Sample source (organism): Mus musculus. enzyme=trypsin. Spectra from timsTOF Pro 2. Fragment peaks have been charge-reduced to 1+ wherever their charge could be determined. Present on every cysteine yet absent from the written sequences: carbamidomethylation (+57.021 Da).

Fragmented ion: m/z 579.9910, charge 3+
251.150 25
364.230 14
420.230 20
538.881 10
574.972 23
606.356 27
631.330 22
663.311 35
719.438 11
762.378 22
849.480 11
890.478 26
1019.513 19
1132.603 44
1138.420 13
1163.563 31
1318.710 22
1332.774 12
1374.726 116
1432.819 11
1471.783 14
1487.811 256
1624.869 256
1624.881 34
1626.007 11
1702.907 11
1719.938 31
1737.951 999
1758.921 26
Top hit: IHLLELEKVNELCK (confident)
Modified residues: only the fixed ones
Calculated monoisotopic mass: 1736.9495 Da
Precursor mass error: +1.0 ppm
Explained intensity: 89%
Bond coverage: 10 of 13
Observed mass: 1736.951 Da
Order taken from the database: N10-E11, L12-K14
Matched peaks: y3 420.230, y5 663.311, y6 762.378, y7 890.478, y8 1019.513, y9 1132.603, y10 2+ 631.330, y11 1374.726, y12 1487.811, y13 1624.869, b2 251.150, b3 364.230, b5 606.356, b6 719.438, b11 1318.710, precursor 1737.951